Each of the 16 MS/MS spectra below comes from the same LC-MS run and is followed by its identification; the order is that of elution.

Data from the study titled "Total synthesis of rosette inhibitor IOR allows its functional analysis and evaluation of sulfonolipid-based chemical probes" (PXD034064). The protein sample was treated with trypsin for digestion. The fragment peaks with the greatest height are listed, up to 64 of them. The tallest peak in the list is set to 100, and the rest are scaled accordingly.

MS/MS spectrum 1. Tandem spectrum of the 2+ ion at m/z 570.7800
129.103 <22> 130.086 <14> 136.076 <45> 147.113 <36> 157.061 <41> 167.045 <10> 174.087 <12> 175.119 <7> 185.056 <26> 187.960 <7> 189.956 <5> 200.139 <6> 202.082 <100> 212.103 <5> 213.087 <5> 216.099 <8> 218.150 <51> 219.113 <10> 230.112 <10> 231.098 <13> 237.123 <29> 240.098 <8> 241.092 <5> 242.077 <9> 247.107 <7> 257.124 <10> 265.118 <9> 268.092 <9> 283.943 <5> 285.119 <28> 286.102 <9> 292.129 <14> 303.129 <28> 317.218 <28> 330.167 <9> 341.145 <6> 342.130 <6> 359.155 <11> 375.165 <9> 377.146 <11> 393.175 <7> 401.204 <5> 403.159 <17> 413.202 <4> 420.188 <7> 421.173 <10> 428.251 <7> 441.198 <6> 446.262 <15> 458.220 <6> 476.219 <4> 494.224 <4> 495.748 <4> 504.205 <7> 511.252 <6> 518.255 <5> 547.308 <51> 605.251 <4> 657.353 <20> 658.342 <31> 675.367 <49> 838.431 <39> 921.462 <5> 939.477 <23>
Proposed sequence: SNTYQTEVAK
Conf.: 99%
Modified residues: none; Observed mass: 1139.545 Da; Stretches of unproven order: S1-N2
Peak identities: 202.08: b2, 547.31: y5, 218.15: y2, 675.37: y6, 136.08: Y immonium, 838.43: y7, 147.11: y1, 658.34: y6-NH3, 237.12: internal TY-CO, 303.13: b3, 317.22: y3, 285.12: b3-H2O, 185.06: b2-NH3, 939.48: y8, 129.10: y1-H2O, 657.35: y6-H2O, 446.26: y4, 292.13: internal YQ, 130.09: y1-NH3, 231.10: internal TE, 174.09: a2, 359.16: internal QTE, 230.11: internal QT, 265.12: internal TY, 286.10: b3-NH3, 375.17: internal TYQ-H2O, 330.17: internal TEV, 216.10: internal NT, 428.25: y4-H2O, 393.18: internal TYQ, 247.11: internal TY-H2O, 341.15: internal QTE-H2O, 200.14: y2-H2O, 212.10: internal QT-H2O, 921.46: y8-H2O, 518.26: y9-H2O^2, 213.09: internal TE-H2O, 401.20: internal TEVA, 494.22: internal TYQT

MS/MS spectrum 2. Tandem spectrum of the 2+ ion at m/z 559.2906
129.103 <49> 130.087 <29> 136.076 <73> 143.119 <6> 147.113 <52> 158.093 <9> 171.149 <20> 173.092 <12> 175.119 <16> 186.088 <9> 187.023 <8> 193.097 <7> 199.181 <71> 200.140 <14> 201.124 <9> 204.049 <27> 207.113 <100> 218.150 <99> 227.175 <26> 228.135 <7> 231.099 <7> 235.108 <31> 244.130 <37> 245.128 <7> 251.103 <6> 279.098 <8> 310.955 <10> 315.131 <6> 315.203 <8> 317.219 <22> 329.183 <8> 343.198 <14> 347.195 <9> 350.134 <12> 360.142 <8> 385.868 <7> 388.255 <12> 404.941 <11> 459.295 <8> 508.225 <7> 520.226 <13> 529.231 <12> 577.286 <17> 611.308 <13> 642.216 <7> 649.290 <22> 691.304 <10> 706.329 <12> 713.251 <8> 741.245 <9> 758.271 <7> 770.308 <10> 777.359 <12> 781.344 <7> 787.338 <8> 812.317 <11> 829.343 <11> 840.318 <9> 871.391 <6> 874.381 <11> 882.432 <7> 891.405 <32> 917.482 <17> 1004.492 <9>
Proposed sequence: ILNAETEEAK
Conf.: 99%
Modified residues: none; Observed mass: 1116.567 Da; Stretches of unproven order: T6-E7
Peak identities: 218.15: y2, 199.18: a2, 147.11: y1, 129.10: y1-H2O, 891.41: y8, 130.09: y1-NH3, 227.18: b2, 577.29: y5, 200.14: y2-H2O, 777.36: y7, 706.33: y6, 874.38: y8-NH3, 1004.49: y9, 201.12: y2-NH3, 347.20: y3, 329.18: y3-H2O, 360.14: internal ETE, 882.43: b8-H2O, 315.13: internal NAE

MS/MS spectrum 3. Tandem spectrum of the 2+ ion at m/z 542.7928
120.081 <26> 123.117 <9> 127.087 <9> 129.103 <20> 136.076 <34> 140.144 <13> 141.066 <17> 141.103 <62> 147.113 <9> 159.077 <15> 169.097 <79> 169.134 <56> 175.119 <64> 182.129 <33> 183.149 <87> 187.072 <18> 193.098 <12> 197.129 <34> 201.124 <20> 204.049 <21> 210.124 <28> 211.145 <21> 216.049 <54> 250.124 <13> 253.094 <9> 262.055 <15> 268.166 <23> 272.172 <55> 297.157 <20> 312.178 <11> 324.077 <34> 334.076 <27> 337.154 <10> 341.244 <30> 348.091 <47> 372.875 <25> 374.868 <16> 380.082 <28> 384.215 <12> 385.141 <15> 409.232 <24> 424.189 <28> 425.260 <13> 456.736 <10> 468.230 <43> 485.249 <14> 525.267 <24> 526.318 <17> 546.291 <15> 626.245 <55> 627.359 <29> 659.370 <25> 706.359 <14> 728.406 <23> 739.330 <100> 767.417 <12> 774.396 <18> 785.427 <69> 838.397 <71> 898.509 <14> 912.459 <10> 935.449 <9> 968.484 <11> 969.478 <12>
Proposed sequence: ADLGTTTLHR
Conf.: 99%
Modified residues: none; Observed mass: 1083.571 Da; Stretches of unproven order: A1-D2
Peak identities: 785.43: y7, 175.12: y1, 627.36: y5, 728.41: y6, 187.07: b2, 159.08: a2, 898.51: y8, 425.26: y3, 384.22: y7-H2O^2, 767.42: y7-H2O, 312.18: y2

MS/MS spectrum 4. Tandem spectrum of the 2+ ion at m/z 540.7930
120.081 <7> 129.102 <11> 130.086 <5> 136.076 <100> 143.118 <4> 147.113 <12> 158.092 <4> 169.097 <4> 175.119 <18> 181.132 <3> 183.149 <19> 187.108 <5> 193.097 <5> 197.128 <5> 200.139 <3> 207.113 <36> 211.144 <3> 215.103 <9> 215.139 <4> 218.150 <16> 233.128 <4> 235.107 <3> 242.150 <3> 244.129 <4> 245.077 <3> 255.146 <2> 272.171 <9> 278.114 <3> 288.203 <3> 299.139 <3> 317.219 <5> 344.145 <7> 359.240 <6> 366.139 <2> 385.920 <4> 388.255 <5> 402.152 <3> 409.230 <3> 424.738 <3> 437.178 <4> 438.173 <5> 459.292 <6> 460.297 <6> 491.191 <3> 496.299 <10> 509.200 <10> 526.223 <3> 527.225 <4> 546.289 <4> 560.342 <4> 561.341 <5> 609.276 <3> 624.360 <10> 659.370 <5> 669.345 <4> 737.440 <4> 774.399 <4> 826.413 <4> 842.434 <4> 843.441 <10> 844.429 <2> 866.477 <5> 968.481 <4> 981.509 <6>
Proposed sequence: VDEIQHALR
Conf.: 99%
Modified residues: none; Observed mass: 1079.571 Da; Stretches of unproven order: none
Peak identities: 175.12: y1, 624.36: y5, 496.30: y4, 215.10: b2, 344.15: b3, 981.51: y8, 359.24: y3, 866.48: y7, 187.11: a2, 737.44: y6, 158.09: y1-NH3, 288.20: y2, 424.74: y7-H2O^2

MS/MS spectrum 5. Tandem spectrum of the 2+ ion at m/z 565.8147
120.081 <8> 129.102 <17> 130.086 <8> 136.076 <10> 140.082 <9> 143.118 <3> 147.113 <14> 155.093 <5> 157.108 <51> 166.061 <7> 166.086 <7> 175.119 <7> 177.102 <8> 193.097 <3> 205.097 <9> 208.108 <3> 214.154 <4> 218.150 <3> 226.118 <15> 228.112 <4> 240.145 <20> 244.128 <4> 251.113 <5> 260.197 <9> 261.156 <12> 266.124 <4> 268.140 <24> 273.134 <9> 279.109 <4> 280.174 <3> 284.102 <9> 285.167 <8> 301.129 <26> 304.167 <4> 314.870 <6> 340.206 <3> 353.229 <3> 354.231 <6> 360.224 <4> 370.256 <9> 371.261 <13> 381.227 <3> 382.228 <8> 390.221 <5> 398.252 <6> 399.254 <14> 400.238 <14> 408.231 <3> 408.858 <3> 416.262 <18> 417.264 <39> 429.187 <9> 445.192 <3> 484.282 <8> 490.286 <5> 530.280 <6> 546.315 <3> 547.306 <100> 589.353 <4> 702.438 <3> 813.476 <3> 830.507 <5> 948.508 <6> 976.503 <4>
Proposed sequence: YHQIVTELK
Conf.: 99%
Modified residues: none; Observed mass: 1129.615 Da; Stretches of unproven order: T6-E7
Peak identities: 301.13: b2, 129.10: y1-H2O, 147.11: y1, 136.08: Y immonium, 260.20: y2, 273.13: a2, 429.19: b3, 130.09: y1-NH3, 484.28: y8^2, 490.29: y4, 589.35: y5, 813.48: y7-NH3, 702.44: y6

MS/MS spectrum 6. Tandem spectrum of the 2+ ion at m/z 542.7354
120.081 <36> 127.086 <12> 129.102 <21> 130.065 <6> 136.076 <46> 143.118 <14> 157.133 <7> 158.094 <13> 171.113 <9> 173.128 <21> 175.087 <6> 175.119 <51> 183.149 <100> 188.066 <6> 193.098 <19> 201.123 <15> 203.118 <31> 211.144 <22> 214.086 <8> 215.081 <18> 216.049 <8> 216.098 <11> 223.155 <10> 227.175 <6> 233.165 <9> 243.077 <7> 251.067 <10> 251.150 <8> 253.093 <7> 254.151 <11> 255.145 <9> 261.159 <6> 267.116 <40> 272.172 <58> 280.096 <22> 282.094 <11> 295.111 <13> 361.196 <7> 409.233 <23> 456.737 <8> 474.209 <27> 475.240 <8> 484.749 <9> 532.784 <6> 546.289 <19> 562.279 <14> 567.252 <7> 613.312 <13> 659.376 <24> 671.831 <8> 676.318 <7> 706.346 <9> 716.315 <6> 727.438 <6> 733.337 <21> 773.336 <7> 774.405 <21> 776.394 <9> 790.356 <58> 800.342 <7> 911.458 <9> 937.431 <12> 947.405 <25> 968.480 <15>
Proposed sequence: M(+15.99)FGGNSNWR
Conf.: 99%
Modified residues: oxidation on M1; Observed mass: 1083.456 Da; Stretches of unproven order: none
Peak identities: 790.36: y7, 175.12: y1, 267.12: a2, 120.08: F immonium, 733.34: y6, 562.28: y4, 158.09: y1-NH3, 295.11: b2, 937.43: y8, 475.24: y3, 676.32: y5, 773.34: y7-NH3, 361.20: y2, 716.32: y6-NH3

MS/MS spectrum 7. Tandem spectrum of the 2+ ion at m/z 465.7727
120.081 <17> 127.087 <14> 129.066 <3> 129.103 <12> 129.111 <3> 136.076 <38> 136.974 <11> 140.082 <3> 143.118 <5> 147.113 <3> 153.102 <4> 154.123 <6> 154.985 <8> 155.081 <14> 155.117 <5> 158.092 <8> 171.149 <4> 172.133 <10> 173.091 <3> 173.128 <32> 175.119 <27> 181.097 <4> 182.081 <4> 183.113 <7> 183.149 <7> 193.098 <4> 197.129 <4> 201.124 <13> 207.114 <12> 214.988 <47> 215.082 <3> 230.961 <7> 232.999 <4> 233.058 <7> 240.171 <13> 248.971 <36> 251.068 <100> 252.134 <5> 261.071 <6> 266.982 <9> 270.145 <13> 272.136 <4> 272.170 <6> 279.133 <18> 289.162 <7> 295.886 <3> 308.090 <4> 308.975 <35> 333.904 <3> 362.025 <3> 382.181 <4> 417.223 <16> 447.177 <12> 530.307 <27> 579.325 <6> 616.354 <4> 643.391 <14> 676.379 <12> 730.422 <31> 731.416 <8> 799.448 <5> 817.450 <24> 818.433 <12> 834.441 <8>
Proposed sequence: LSSLIQNR
Conf.: 99%
Modified residues: none; Observed mass: 929.531 Da; Stretches of unproven order: none
Peak identities: 173.13: a2, 730.42: y6, 175.12: y1, 530.31: y4, 817.45: y7, 417.22: y3, 643.39: y5, 270.15: b3-H2O, 201.12: b2, 158.09: y1-NH3, 183.11: b2-H2O, 289.16: y2, 799.45: y7-H2O, 272.14: y2-NH3

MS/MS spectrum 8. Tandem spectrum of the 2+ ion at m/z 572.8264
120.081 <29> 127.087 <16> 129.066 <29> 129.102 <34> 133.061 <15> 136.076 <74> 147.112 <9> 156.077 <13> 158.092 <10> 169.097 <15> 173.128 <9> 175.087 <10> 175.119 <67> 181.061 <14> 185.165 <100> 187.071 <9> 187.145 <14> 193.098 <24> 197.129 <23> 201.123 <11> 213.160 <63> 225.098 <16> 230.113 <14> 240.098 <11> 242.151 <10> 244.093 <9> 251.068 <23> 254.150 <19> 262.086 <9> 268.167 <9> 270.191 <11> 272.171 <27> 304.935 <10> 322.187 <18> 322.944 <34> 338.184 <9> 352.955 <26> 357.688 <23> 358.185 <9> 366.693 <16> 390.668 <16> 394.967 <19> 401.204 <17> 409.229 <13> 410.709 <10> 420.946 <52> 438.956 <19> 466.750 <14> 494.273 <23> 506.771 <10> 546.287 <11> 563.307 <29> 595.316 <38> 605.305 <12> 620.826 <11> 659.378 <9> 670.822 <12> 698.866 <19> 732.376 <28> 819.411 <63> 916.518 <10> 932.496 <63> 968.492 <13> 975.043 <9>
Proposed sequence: IVLSHTATFR
Conf.: 99%
Modified residues: none; Observed mass: 1143.638 Da; Stretches of unproven order: I1-V2, A7-T8
Peak identities: 185.17: a2, 175.12: y1, 932.50: y8, 819.41: y7, 213.16: b2, 595.32: y5, 120.08: F immonium, 732.38: y6, 494.27: y4, 357.69: y6-H2O^2, 322.19: y2, 401.20: y7-H2O^2, 225.10: internal SH, 366.69: y6^2, 466.75: y8^2, 201.12: internal LS, 158.09: y1-NH3, 338.18: internal LSH, 173.13: internal LS-CO

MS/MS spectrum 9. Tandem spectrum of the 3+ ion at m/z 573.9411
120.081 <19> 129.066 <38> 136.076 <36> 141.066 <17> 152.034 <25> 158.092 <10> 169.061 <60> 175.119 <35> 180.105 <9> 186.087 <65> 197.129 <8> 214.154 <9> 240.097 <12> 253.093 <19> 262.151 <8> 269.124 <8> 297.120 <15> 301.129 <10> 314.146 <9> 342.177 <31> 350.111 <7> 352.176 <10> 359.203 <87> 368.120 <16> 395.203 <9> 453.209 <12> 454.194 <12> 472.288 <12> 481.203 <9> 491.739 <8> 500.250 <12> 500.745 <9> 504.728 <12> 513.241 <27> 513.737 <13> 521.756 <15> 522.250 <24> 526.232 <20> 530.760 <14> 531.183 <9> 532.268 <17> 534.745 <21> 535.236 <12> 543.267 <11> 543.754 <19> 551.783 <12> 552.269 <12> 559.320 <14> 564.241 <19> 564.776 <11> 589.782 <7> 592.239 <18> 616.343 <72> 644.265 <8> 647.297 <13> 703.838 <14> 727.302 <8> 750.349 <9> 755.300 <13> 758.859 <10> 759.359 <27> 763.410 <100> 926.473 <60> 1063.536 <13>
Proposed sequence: GQQLDDHYFGSIPSR
Conf.: 99%
Modified residues: none; Observed mass: 1718.801 Da; Stretches of unproven order: G1-Q2
Peak identities: 763.41: y7, 359.20: y3, 616.34: y6, 186.09: b2, 926.47: y8, 169.06: b2-NH3, 136.08: Y immonium, 175.12: y1, 342.18: y3-NH3, 759.36: y13-NH3^2, 120.08: F immonium, 253.09: internal DH, 532.27: y9^2, 368.12: internal DDH, 297.12: b3-NH3, 703.84: y12^2, 559.32: y5, 647.30: y11^2, 1063.54: y9, 472.29: y4, 758.86: y13-H2O^2, 158.09: a2, 301.13: internal HY, 314.15: b3, 481.20: internal LDDH, 531.18: internal DDHY, 180.11: y3^2, 262.15: y2, 589.78: y10^2

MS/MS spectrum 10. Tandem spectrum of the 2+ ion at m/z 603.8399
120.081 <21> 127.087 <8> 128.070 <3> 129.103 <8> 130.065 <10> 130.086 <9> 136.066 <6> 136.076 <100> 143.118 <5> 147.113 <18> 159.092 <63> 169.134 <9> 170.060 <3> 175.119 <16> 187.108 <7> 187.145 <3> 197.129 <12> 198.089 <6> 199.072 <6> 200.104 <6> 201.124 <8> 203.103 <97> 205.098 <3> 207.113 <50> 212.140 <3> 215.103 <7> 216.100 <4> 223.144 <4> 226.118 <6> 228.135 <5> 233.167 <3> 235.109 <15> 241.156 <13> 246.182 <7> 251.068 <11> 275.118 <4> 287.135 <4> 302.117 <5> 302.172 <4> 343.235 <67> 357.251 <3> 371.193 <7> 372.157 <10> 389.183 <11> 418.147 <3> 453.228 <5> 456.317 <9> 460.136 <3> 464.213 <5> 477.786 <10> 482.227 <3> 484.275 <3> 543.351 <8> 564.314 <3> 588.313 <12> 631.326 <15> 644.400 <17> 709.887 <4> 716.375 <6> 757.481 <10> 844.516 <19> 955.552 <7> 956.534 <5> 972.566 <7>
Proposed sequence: YAQSLTSLPVK
Conf.: 99%
Modified residues: none; Observed mass: 1205.665 Da; Stretches of unproven order: Y1-A2
Peak identities: 136.08: Y immonium, 343.24: y3, 207.11: a2, 844.52: y8, 147.11: y1, 644.40: y6, 235.11: b2, 197.13: internal PV, 757.48: y7, 477.79: y9-H2O^2, 169.13: internal PV-CO, 130.09: y1-NH3, 456.32: y4, 543.35: y5, 129.10: y1-H2O, 201.12: internal SL, 955.55: y9-NH3, 246.18: y2, 972.57: y9, 198.09: internal QS-H2O, 200.10: internal AQ, 216.10: internal QS, 302.17: internal SLT, 287.14: internal AQS

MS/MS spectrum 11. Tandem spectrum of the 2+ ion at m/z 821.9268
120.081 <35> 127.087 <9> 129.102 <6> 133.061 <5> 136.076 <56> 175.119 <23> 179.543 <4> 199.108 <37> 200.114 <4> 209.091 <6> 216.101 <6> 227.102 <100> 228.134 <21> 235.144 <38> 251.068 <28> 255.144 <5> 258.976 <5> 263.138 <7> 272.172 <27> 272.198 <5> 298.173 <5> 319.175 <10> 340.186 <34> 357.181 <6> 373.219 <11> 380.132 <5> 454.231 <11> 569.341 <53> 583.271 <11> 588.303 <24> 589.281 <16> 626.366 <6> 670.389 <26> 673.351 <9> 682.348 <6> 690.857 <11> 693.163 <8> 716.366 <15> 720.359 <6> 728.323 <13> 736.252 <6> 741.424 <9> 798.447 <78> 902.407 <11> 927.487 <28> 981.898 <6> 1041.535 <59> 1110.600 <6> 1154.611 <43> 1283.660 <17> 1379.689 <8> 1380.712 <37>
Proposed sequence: VYPELNEGATPVTPR
Conf.: 99%
Modified residues: none; Observed mass: 1641.839 Da; Stretches of unproven order: V1-Y2, P11-V12
Peak identities: 227.10: internal PE, 798.45: y8, 1041.54: y10, 136.08: Y immonium, 569.34: y5, 1154.61: y11, 235.14: a2, 199.11: internal TP, 1380.71: y13, 340.19: internal PEL, 927.49: y9, 272.17: y2, 670.39: y6, 175.12: y1, 228.13: internal LN, 1283.66: y12, 716.37: b6, 454.23: internal PELN, 373.22: y3, 583.27: internal PELNE, 690.86: y13^2, 741.42: y7, 263.14: b2, 682.35: y13-NH3^2, 209.09: internal PE-H2O, 255.14: y2-NH3

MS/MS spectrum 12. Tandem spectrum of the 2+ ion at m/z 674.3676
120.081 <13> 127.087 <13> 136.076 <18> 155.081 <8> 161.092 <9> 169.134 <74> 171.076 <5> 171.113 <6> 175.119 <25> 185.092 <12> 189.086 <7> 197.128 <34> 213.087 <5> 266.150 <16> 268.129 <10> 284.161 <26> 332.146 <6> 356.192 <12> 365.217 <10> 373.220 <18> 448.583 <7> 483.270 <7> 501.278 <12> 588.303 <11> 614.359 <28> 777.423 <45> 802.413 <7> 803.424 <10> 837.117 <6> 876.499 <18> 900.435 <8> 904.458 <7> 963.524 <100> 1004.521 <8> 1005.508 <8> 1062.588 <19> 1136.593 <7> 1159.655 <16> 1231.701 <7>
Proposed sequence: TSPVSVYLQPTR
Conf.: 99%
Modified residues: none; Observed mass: 1346.721 Da; Stretches of unproven order: T1-S2, P10-T11
Peak identities: 963.52: y8, 169.13: internal PV-CO, 777.42: y6, 197.13: internal PV, 614.36: y5, 284.16: internal SPV, 175.12: y1, 1062.59: y9, 136.08: Y immonium, 373.22: y3, 876.50: y7, 1159.66: y10, 266.15: internal SPV-H2O, 501.28: y4, 185.09: internal SP, 356.19: y3-NH3, 268.13: b3-H2O, 161.09: a2, 483.27: y4-H2O, 189.09: b2, 171.08: b2-H2O

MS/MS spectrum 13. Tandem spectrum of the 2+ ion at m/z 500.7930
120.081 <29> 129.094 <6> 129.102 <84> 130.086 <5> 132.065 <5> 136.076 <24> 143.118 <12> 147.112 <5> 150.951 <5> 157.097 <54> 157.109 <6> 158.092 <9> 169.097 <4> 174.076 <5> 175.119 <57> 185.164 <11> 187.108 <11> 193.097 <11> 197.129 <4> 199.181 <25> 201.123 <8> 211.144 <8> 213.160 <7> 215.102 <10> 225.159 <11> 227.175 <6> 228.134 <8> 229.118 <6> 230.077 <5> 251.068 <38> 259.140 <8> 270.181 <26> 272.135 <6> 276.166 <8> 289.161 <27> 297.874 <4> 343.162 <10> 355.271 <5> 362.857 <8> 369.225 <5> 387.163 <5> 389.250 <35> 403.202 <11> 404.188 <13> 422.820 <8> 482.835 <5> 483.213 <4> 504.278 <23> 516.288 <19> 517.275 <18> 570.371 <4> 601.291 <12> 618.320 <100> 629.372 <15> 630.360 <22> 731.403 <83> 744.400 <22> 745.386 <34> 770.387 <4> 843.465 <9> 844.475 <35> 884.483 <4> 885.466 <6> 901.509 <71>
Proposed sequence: VGLINDLTR
Conf.: 99%
Modified residues: none; Observed mass: 999.571 Da; Stretches of unproven order: none
Peak identities: 618.32: y5, 129.10: a2, 731.40: y6, 901.51: y8, 175.12: y1, 157.10: b2, 389.25: y3, 270.18: b3, 199.18: internal LI-CO, 504.28: y4, 601.29: y5-NH3, 343.16: internal IND, 158.09: y1-NH3, 228.13: internal IN, 259.14: y2-NH3, 201.12: internal DL-CO, 276.17: y2, 157.11: y1-H2O, 227.18: internal LI, 229.12: internal DL, 230.08: internal ND, 884.48: y8-NH3
Probable second peptide in the scan: GVVDLINNR (2+), giving 289.16: y2, 403.20: y3, 516.29: y4, 629.37: y5, 744.40: y6, 843.47: y7

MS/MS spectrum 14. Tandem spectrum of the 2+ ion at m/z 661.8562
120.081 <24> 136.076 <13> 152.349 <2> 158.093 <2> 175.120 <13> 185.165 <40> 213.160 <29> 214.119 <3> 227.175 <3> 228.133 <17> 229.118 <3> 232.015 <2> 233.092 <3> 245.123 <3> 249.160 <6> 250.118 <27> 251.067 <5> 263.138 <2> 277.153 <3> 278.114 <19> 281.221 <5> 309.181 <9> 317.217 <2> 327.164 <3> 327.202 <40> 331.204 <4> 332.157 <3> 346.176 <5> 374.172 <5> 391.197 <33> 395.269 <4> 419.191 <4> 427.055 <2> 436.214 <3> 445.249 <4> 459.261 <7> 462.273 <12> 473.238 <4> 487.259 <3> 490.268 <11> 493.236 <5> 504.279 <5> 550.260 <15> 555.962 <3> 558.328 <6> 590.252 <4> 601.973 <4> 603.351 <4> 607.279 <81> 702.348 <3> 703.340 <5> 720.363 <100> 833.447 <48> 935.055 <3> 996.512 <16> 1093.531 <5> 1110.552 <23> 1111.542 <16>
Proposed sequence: VLNYILGGGSSSR
Conf.: 99%
Modified residues: none; Observed mass: 1321.698 Da; Stretches of unproven order: V1-L2
Peak identities: 720.36: y8, 607.28: y7, 833.45: y9, 327.20: b3, 185.17: a2, 391.20: internal LNY, 213.16: b2, 250.12: internal NY-CO, 1110.55: y11, 278.11: internal NY, 228.13: internal LN, 996.51: y10, 550.26: y6, 136.08: Y immonium, 175.12: y1, 462.27: a4, 490.27: b4, 249.16: internal YI-CO, 703.34: y8-NH3, 504.28: internal LNYI, 493.24: y5, 1093.53: y11-NH3, 419.19: y4-NH3, 603.35: b5, 473.24: b4-NH3, 590.25: y7-NH3, 227.18: internal IL, 702.35: y8-H2O, 332.16: y3-NH3, 277.15: internal YI, 245.12: y2-NH3, 436.21: y4, 158.09: y1-NH3

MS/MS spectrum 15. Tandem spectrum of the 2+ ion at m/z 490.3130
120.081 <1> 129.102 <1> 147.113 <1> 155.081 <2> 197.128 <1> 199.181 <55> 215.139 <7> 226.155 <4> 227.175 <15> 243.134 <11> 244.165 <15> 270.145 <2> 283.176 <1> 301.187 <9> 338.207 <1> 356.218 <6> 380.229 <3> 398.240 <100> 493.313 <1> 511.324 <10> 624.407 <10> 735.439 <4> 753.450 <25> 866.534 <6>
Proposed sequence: LLEIIPGPK
Conf.: 99%
Modified residues: none; Observed mass: 978.611 Da; Stretches of unproven order: none
Peak identities: 398.24: y4, 199.18: a2, 753.45: y7, 244.17: y2, 227.18: b2, 243.13: internal LE, 511.32: y5, 624.41: y6, 301.19: y3, 215.14: internal LE-CO, 356.22: b3, 866.53: y8, 735.44: y7-H2O, 226.16: y2-H2O, 380.23: y4-H2O, 155.08: internal PG, 129.10: y1-H2O, 147.11: y1, 283.18: y3-H2O, 338.21: b3-H2O

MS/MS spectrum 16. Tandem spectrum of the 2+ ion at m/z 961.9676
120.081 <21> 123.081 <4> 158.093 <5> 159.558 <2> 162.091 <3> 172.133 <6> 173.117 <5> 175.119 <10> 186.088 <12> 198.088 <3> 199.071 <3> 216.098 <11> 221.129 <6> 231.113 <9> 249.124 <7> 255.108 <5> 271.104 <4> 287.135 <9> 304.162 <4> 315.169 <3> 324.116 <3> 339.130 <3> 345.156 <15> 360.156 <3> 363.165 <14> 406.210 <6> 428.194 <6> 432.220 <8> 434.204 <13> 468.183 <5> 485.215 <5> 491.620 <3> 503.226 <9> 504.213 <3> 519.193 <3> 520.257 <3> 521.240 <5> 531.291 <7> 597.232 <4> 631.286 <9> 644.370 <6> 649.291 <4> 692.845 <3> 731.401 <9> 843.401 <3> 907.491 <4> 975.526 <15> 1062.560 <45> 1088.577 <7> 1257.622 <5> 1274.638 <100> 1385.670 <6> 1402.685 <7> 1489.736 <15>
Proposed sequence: FTNASQPDSPFSLVQER
Conf.: 99%
Modified residues: none; Observed mass: 1921.921 Da; Stretches of unproven order: F1-T2, P7-D8, P10-F11
Peak identities: 1274.64: y11, 1062.56: y9, 120.08: F immonium, 345.16: b3-H2O, 975.53: y8, 1489.74: y13, 363.17: b3, 434.20: b4, 186.09: internal NA, 216.10: internal TN, 175.12: y1, 631.29: b6-H2O, 503.23: b5-H2O, 287.14: y2-NH3, 731.40: y6, 231.11: b2-H2O, 432.22: y3, 249.12: b2, 531.29: y4, 1402.69: y12, 221.13: a2, 644.37: y5, 406.21: a4, 1385.67: y12-NH3, 1257.62: y11-NH3, 158.09: y1-NH3, 521.24: b5, 649.29: b6, 304.16: y2, 504.21: b5-NH3, 198.09: internal TN-H2O, 692.85: y12-H2O^2